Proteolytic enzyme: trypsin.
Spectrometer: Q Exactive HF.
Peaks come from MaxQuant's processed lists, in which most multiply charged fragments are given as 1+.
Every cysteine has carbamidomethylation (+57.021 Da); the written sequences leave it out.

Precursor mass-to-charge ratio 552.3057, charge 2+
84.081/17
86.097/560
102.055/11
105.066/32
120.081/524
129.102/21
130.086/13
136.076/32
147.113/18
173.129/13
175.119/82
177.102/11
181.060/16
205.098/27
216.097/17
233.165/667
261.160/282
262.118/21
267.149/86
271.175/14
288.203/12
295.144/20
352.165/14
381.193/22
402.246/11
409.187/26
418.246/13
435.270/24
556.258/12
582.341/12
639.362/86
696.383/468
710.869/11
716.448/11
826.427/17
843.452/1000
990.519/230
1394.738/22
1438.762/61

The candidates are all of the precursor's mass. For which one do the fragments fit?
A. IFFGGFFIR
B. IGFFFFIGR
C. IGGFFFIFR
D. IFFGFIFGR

(A)
Totals of matched b and y ions: 9 for A, 3 for B, 4 for C and 6 for D.

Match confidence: 99%
Interpreted peaks:
ion	m/z
y7	843.452
a2	233.165
L/I immonium	86.097
F immonium	120.081
y6	696.383
b2	261.160
y8	990.519
internal FF-CO	267.149
y5	639.362
y1	175.119
internal FG	205.098
internal FFGG	409.187
y3	435.270
internal FGG	262.118
internal FF	295.144
y7-NH3	826.427
internal FFG	352.165
y2-NH3	271.175
y3-NH3	418.246
y4	582.341
y2	288.203
internal FG-CO	177.102